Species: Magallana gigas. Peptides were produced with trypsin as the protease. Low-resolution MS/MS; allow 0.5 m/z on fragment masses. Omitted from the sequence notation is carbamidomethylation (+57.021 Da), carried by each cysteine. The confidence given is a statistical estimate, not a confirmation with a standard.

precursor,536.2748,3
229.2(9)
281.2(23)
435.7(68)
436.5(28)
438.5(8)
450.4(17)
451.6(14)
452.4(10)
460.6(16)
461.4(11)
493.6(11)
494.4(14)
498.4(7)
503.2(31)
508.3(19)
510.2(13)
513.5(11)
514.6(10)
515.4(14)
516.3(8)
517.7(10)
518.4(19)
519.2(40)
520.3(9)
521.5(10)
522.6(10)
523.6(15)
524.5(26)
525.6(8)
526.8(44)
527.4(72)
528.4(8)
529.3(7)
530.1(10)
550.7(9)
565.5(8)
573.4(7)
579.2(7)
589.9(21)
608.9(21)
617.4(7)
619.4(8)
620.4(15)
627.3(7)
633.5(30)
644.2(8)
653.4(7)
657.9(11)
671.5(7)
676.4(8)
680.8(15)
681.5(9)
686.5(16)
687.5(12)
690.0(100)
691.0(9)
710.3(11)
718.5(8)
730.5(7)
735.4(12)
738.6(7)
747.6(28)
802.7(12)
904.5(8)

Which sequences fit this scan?
LDLSKDVTDGLSESK
Conf.: high, 99%

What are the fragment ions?
690.0 is y13 2+; 633.5 is y12 2+; 747.6 is y14 2+; 589.9 is y11 2+; 450.4 is y4; 620.4 is y6; 494.4 is b9 2+; 735.4 is y7; 229.2 is b2; 738.6 is y14-H2O 2+; 579.2 is b11 2+

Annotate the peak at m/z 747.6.
For m/z 747.6, the assignment is y14 2+: the last 14 residues (DLSKDVTDGLSESK), charge 2+.

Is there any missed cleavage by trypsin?
Missed after K5; count 1.

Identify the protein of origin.
Cordon-bleu protein-like 1 (A0A8W8M5B4), residues 1100 to 1114; number of other genes with the same peptide: 7.